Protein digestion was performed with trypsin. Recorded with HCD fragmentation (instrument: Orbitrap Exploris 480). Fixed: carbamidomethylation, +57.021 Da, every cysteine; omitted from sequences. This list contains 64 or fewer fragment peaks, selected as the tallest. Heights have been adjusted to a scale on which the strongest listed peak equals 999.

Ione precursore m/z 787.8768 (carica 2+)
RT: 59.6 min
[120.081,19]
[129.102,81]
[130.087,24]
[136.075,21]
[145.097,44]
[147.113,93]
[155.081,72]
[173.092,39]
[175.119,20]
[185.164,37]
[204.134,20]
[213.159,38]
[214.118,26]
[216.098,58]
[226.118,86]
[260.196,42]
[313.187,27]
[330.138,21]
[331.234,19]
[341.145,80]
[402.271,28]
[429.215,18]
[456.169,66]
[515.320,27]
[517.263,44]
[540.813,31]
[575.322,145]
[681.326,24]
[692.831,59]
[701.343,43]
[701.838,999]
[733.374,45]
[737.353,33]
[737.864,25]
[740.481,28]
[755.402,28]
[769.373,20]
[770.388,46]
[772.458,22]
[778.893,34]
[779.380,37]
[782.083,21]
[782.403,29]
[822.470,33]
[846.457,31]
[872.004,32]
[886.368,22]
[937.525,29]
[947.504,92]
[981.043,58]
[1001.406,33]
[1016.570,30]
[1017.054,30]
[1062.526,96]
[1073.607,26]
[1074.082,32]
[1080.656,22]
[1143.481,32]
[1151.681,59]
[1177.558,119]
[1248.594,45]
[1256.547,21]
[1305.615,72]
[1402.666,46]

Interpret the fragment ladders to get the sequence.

Given a precursor m/z of 787.8768 and a charge of 2+, the neutral mass equals 1573.739 Da.

y series (read from the C-terminus; start 19.018, water plus a proton):
y1 147.113: +128.095 = K
y2 260.196: +113.083 = L/I
y3 331.234: +71.038 = A
y4 402.271: +71.037 = A
y ion 733.374: +331.103 = a stretch of undetermined residues
y ion 846.457: +113.083 = L/I
y ion 947.504: +101.047 = T
y ion 1062.526: +115.022 = D
y ion 1177.558: +115.032 = perhaps D
y ion 1248.594: +71.036 = A
y ion 1305.615: +57.021 = G
y ion 1402.666: +97.051 = P
Taking the last y ion from MH+ leaves 172.08 = a gap that may be A + T (this step gives no order)

That gives {172.08}PGA{115.032}DTL{331.103}AALK; these steps do not settle the rest. Any L could be I.

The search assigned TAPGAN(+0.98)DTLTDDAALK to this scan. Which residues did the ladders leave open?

172.08: TA, 172.085 by calculation
115.032: N(+0.98), 115.027 by calculation
331.103: TDD, 331.102 by calculation
Calculated mass 1573.747 Da; observed 1573.739 Da.

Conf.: 0.99
Identified fragments:
129.102 → y1-18
130.087 → y1-17
145.097 → a2
147.113 → y1
155.081 → b2-18
173.092 → b2
226.118 → APG internal
260.196 → y2
331.234 → y3
341.145 → PGAN(+0.98) internal
402.271 → y4
456.169 → PGAN(+0.98)D internal
692.831 → y14-18^2
701.838 → y14^2
733.374 → y7
737.353 → y15^2
846.457 → y8
947.504 → y9
1062.526 → y10
1177.558 → y11
1248.594 → y12
1305.615 → y13
1402.666 → y14